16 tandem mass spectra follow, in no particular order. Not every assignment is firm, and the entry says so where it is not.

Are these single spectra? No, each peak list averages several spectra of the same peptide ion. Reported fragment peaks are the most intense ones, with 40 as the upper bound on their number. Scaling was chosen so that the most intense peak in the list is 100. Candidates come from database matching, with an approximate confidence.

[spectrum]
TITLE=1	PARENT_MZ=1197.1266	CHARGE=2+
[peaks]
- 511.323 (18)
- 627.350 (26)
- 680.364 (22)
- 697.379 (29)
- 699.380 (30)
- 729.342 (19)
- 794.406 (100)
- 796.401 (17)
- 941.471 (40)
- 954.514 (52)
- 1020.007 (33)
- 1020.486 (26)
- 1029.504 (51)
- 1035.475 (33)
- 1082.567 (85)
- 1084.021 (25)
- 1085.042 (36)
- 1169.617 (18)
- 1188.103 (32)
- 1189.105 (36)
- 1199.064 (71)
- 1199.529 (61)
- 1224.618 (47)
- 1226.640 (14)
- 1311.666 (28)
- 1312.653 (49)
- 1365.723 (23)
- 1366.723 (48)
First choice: ILQVGDASGIQSPVSFGGFGSLTR
Probability: 0.90
Modified residues: none | Share of listed intensity explained: 53%
Annotation:
  511.323 b5
  680.364 y6
  697.379 b7
  794.406 y8
  796.401 y16-H2O++
  941.471 y9
  954.514 b10
  1020.007 y21++
  1082.567 b11
  1084.021 y22++
  1169.617 b12
  1188.103 precursor-H2O++
  1224.618 y12
  1311.666 y13
  1365.723 b14

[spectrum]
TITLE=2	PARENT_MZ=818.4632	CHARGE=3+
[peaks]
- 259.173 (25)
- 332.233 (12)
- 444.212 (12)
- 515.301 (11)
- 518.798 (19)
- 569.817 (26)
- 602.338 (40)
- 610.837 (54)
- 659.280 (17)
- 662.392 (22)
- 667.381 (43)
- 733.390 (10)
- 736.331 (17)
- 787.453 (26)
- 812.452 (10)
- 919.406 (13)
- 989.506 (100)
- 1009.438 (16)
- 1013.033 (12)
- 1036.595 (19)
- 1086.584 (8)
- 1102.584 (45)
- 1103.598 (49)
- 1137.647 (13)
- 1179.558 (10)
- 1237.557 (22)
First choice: KLAPILEEAATTLLSDEEVVIAK
Probability: 0.60
Annotation:
  518.798 b10++
  610.837 b12-H2O++
  667.381 b13-H2O++
  787.453 y7
  812.452 precursor-H2O+++
  989.506 y9
  1036.595 b10
  1102.584 y10
  1103.598 y10 M+1
  1137.647 b11

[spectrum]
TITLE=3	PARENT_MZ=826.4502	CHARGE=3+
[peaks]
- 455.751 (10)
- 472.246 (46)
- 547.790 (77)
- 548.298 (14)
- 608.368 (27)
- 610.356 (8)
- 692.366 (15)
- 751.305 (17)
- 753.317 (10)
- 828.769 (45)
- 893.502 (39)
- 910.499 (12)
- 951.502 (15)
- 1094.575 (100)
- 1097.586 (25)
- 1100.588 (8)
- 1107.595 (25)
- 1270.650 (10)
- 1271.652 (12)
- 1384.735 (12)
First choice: GVQPLLDAVVDYLPSPLDLPPMK
Probability: 0.90
Modified residues: none | Share of listed intensity explained: 71%
Annotation:
  455.751 y8++
  472.246 y4
  547.790 y10++
  548.298 y10++ M+1
  608.368 b6
  893.502 b9
  910.499 y8
  1094.575 y10
  1107.595 b11
  1270.650 b12
  1271.652 b12 M+1

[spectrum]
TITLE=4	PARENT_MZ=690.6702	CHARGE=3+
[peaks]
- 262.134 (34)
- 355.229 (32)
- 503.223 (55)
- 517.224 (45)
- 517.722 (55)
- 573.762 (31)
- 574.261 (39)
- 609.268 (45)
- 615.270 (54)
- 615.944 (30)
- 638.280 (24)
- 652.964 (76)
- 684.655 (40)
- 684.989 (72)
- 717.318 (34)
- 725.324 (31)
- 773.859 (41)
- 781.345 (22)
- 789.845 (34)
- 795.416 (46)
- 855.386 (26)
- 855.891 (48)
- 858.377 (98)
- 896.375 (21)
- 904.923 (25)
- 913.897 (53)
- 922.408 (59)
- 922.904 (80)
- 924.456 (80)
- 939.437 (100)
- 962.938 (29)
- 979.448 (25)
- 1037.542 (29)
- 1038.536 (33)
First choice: ILQHEC[+57.0215]DHLEGTLYVDK
Probability: 0.99
Modified residues: carbamidomethylation on C6 | Share of listed intensity explained: 82%
Annotation:
  262.134 y2
  355.229 b3
  517.224 b8++
  517.722 b8++ M+1
  573.762 b9++
  574.261 b9++ M+1
  615.270 y15+++
  638.280 b10++
  652.964 y16+++
  684.655 precursor-H2O+++
  684.989 precursor-NH3+++
  717.318 b12++
  725.324 y12++
  773.859 b13++
  781.345 b6
  789.845 y13++
  795.416 y7
  855.386 b14++
  855.891 b14++ M+1
  858.377 y14++
  896.375 b7
  904.923 b15++
  913.897 y15-NH3++
  922.408 y15++
  922.904 y15++ M+1
  924.456 y8
  1037.542 y9
  1038.536 y9 M+1

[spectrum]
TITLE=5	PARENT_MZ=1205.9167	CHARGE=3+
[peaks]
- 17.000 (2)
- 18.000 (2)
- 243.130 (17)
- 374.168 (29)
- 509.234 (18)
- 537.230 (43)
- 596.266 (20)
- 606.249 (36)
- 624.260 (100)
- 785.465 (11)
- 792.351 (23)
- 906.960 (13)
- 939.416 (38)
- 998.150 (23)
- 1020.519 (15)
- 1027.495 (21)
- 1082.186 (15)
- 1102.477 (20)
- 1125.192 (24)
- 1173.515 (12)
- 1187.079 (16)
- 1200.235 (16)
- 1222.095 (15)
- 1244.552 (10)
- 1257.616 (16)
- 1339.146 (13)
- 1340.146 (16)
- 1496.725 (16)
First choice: IEMYSPAFYAAC[+57.0215]TAGGIASC[+57.0215]GLTHMAVTPLDLVK
Probability: 0.90
Modified residues: carbamidomethylation on C12 and carbamidomethylation on C20 | Share of listed intensity explained: 84%
Annotation:
  243.130 b2
  374.168 b3
  509.234 a4
  537.230 b4
  596.266 a5
  606.249 b5-H2O
  624.260 b5
  785.465 y7
  792.351 b7
  906.960 y17++
  939.416 b8
  1020.519 y20++
  1102.477 b9
  1125.192 y32+++
  1173.515 b10
  1200.235 precursor-NH3+++
  1222.095 y24++
  1244.552 b11
  1257.616 y25++
  1339.146 y26++
  1496.725 y29++

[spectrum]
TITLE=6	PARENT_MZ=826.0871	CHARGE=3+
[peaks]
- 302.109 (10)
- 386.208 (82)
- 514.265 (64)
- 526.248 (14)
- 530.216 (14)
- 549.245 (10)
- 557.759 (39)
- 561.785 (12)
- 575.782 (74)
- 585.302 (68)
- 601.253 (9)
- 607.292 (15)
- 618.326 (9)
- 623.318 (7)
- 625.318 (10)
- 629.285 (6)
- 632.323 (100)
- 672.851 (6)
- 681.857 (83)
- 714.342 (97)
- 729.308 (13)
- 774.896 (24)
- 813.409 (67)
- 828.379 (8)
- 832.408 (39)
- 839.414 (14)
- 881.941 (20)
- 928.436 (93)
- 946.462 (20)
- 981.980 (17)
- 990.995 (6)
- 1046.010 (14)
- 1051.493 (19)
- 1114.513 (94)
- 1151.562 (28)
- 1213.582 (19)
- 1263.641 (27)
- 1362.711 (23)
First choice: IIATHTDSPDVLVWDVEAQPNR
Probability: 0.99
Modified residues: none | Share of listed intensity explained: 94%
Annotation:
  302.109 internal WD
  386.208 y3
  514.265 y4
  526.248 b10++
  530.216 internal WDVE
  549.245 y9-NH3++
  557.759 y9++
  575.782 b11++
  585.302 y5
  607.292 y10++
  623.318 b12-H2O++
  632.323 b12++
  672.851 b13-H2O++
  681.857 b13++
  714.342 y6
  774.896 b14++
  813.409 y7
  832.408 b15++
  839.414 b8
  881.941 b16++
  928.436 y8
  946.462 b17++
  981.980 b18++
  1046.010 b19++
  1051.493 b10
  1114.513 y9
  1151.562 b21++
  1213.582 y10
  1263.641 b12
  1362.711 b13

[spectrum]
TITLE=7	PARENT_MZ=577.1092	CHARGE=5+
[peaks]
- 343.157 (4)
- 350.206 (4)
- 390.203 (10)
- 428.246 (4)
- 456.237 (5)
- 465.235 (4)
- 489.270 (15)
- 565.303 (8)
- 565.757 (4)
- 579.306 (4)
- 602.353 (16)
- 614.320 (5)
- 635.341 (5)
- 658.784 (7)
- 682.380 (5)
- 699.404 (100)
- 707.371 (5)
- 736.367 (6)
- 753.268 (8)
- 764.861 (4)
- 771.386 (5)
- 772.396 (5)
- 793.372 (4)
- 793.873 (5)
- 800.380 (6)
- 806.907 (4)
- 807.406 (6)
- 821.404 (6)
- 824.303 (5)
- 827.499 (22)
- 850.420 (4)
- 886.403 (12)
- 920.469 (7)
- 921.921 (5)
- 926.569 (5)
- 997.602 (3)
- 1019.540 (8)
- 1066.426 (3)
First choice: LGDAVLHIDVVHAAGDDADAVKPLVGSAR
Probability: 0.90
Modified residues: none | Share of listed intensity explained: 64%
Annotation:
  343.157 internal GDAV
  350.206 y7++
  390.203 y4
  428.246 a5
  456.237 b5
  465.235 internal HIDV
  489.270 y5
  602.353 y6
  635.341 b12++
  682.380 y7-NH3
  699.404 y7
  771.386 y16++
  806.907 y17++
  807.406 y17++ M+1
  827.499 y8
  926.569 y9
  997.602 y10

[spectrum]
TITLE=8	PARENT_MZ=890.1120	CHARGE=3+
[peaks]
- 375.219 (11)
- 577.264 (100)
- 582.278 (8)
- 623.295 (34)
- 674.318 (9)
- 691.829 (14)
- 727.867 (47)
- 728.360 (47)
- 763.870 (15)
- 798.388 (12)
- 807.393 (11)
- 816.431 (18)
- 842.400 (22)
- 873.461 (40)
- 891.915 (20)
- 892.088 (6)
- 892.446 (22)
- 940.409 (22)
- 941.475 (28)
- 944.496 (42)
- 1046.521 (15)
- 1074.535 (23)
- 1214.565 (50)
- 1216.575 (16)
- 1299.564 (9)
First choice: HGDAPVPPAVSGEPAAAAEAGGEIAALDK
Probability: 0.90
Modified residues: none | Share of listed intensity explained: 71%
Annotation:
  375.219 y3
  577.264 b6
  674.318 b7
  691.829 b15++
  727.867 y16++
  728.360 y16++ M+1
  798.388 b18++
  816.431 y8
  842.400 b9
  873.461 y9
  941.475 b10
  944.496 y10
  1046.521 y23++
  1214.565 b13

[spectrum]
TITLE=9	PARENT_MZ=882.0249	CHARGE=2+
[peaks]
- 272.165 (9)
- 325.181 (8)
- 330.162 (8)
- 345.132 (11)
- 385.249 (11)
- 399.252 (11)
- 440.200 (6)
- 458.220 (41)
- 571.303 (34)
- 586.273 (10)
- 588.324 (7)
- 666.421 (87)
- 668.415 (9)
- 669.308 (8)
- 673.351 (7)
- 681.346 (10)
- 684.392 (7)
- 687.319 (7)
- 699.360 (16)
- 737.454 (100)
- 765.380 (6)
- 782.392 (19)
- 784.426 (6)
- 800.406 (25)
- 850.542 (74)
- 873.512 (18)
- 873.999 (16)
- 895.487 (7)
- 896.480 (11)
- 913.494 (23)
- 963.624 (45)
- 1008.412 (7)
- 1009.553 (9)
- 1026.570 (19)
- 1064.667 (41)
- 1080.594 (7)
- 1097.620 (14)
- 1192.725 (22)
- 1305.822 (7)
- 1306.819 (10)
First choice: ISEQLQTLIAPAILPR
Probability: 0.99
Modified residues: none | Share of listed intensity explained: 87%
Annotation:
  272.165 y2
  330.162 b3
  345.132 internal SEQ
  385.249 y3
  399.252 internal TLIA
  458.220 b4
  571.303 b5
  666.421 y6
  681.346 b6-H2O
  699.360 b6
  737.454 y7
  782.392 b7-H2O
  800.406 b7
  850.542 y8
  873.512 precursor-NH3++
  873.999 precursor-NH3++ M+1
  895.487 b8-H2O
  913.494 b8
  963.624 y9
  1009.553 b9-NH3
  1026.570 b9
  1064.667 y10
  1080.594 b10-NH3
  1097.620 b10
  1192.725 y11
  1305.822 y12
  1306.819 y12 M+1

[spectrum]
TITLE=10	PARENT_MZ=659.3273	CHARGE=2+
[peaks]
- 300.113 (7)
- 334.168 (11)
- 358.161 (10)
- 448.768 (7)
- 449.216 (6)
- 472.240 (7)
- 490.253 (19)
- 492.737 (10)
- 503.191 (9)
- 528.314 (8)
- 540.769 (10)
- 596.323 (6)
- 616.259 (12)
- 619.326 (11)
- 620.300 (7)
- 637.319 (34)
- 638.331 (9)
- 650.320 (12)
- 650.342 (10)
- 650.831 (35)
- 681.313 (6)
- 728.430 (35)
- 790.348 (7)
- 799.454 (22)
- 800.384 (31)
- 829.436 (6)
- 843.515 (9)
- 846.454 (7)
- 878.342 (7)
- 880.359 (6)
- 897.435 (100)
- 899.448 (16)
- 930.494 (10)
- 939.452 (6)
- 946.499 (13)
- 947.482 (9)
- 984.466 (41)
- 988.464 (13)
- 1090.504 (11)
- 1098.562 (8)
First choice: GYLSPYFVTDR
Probability: 0.99
Modified residues: none | Share of listed intensity explained: 52%
Annotation:
  334.168 b3
  449.216 y7++
  472.240 y4-H2O
  490.253 y4
  492.737 y8++
  540.769 y9-NH3++
  619.326 y5-H2O
  620.300 y5-NH3
  637.319 y5
  638.331 y5 M+1
  650.320 precursor-H2O++
  681.313 b6
  800.384 y6
  897.435 y7
  984.466 y8

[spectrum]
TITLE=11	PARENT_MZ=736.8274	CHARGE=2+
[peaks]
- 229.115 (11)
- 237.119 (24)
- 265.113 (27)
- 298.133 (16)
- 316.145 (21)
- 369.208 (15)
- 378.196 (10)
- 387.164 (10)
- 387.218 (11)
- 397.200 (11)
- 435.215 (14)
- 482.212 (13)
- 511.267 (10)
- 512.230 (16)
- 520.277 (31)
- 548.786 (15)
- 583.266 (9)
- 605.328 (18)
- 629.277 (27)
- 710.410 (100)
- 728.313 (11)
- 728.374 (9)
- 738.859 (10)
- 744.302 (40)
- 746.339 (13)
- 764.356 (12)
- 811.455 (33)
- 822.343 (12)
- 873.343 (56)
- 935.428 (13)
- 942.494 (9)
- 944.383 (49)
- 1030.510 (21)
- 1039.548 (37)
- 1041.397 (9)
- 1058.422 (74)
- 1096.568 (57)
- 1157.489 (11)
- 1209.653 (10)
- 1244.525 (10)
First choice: LDSVNAEDFFC[+57.0215]R
Probability: 0.99
Modified residues: carbamidomethylation on C11 | Share of listed intensity explained: 41%
Annotation:
  229.115 b2
  298.133 b3-H2O
  316.145 b3
  397.200 b4-H2O
  482.212 y3
  512.230 b5-NH3
  583.266 b6-NH3
  629.277 y4
  744.302 y5
  873.343 y6
  944.383 y7
  1041.397 y8-NH3
  1058.422 y8
  1157.489 y9
  1244.525 y10

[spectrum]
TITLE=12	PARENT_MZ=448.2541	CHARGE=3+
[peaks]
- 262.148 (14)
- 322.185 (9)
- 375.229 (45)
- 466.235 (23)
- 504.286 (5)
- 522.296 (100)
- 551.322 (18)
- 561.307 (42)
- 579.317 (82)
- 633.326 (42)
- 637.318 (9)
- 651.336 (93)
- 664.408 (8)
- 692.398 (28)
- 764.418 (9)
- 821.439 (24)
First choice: IAHGSLLEFLSR
Probability: 0.99
Modified residues: none | Share of listed intensity explained: 98%
Annotation:
  262.148 y2
  322.185 b3
  375.229 y3
  466.235 b5
  504.286 y4-H2O
  522.296 y4
  551.322 a6
  561.307 b6-H2O
  579.317 b6
  633.326 y5-H2O
  651.336 y5
  664.408 a7
  692.398 b7
  764.418 y6
  821.439 b8

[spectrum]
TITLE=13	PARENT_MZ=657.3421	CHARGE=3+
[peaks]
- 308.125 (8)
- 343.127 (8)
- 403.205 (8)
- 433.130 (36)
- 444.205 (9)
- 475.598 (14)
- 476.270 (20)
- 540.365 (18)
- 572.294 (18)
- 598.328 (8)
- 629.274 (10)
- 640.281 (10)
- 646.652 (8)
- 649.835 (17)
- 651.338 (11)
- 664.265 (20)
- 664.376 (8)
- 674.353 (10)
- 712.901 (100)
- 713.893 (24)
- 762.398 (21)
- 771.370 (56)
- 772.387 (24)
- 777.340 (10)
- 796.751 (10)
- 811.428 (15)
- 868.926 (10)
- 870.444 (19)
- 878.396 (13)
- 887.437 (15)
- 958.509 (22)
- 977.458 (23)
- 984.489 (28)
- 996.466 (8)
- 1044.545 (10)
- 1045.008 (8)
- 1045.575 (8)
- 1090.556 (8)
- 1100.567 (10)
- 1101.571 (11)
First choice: KLEDGDIVNVDVTVYYK
Probability: 0.90
Modified residues: none | Share of listed intensity explained: 30%
Annotation:
  444.205 y7++
  572.294 y4
  640.281 b6-H2O
  651.338 precursor-H2O+++
  771.370 b7
  772.387 y6
  870.444 b8
  887.437 y7
  984.489 b9
  1100.567 y9
  1101.571 y9 M+1

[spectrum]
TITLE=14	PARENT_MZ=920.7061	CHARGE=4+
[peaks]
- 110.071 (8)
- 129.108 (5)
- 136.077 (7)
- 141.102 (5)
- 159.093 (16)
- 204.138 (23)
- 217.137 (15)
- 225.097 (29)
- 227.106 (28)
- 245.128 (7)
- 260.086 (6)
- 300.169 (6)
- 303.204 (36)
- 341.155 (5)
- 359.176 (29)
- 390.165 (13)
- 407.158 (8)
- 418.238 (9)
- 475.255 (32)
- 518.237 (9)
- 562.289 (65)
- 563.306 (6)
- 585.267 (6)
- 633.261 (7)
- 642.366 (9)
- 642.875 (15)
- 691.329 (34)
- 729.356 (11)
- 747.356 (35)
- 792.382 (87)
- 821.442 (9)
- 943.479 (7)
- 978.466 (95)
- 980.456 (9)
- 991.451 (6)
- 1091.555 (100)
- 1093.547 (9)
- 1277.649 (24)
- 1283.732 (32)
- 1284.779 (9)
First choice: HSLGQSHPVKLVPFNPEYQDESVLWTESGDVGK
Probability: 0.90
Modified residues: none | Share of listed intensity explained: 92%
Annotation:
  110.071 imm(H)
  136.077 imm(Y)
  159.093 imm(W)
  204.138 y2
  217.137 internal PF-CO
  225.097 b2
  227.106 internal PE
  245.128 internal PF
  260.086 internal SGD
  300.169 internal LW
  303.204 y3
  359.176 internal PFN
  390.165 internal PEY
  407.158 internal YQD
  418.238 y4
  475.255 y5
  518.237 internal PEYQ
  562.289 y6
  585.267 internal PFNPE
  633.261 internal PEYQD
  642.366 b12++
  691.329 y7
  729.356 b7-H2O
  747.356 b7
  792.382 y8
  821.442 b15++
  943.479 b9
  978.466 y9
  1091.555 y10
  1277.649 y12
  1283.732 b12

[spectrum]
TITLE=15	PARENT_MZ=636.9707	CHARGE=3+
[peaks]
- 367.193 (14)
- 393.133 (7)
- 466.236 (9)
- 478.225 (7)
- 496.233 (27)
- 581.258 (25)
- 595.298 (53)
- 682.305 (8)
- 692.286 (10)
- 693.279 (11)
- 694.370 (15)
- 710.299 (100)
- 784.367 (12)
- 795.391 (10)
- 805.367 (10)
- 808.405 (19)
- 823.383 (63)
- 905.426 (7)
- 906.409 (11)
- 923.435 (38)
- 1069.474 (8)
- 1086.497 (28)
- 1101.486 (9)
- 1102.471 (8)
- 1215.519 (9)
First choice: HNTLDEIYDNVVEYGK
Probability: 0.99
Modified residues: none | Share of listed intensity explained: 96%
Annotation:
  367.193 y3
  393.133 internal YDN
  466.236 b4
  478.225 y4-H2O
  496.233 y4
  581.258 b5
  595.298 y5
  682.305 a6
  692.286 b6-H2O
  693.279 b6-NH3
  694.370 y6
  710.299 b6
  795.391 a7
  805.367 b7-H2O
  808.405 y7
  823.383 b7
  905.426 y8-H2O
  906.409 y8-NH3
  923.435 y8
  1069.474 y9-NH3
  1086.497 y9
  1101.486 b9
  1215.519 b10

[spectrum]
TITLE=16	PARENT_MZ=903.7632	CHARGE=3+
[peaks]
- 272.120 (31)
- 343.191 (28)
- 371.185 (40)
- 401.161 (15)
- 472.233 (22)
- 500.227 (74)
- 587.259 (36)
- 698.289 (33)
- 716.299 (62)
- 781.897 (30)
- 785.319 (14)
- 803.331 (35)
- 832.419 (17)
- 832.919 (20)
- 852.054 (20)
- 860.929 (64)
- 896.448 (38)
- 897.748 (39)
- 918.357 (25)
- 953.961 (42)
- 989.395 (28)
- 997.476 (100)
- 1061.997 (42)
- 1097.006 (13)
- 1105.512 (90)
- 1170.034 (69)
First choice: GVDVESESDAGTPLVWAAGHGNQDAVK
Probability: 0.90
Modified residues: none | Share of listed intensity explained: 97%
Annotation:
  272.120 b3
  343.191 a4
  371.185 b4
  472.233 a5
  500.227 b5
  587.259 b6
  698.289 b7-H2O
  716.299 b7
  781.897 y15++
  785.319 b8-H2O
  803.331 b8
  832.419 y16++
  832.919 y16++ M+1
  860.929 y17++
  896.448 y18++
  897.748 precursor-H2O+++
  918.357 b9
  953.961 y19++
  989.395 b10
  997.476 y20++
  1061.997 y21++
  1097.006 y22-NH3++
  1105.512 y22++
  1170.034 y23++

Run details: The sample comes from Zea mays. Precursors were fragmented using CID.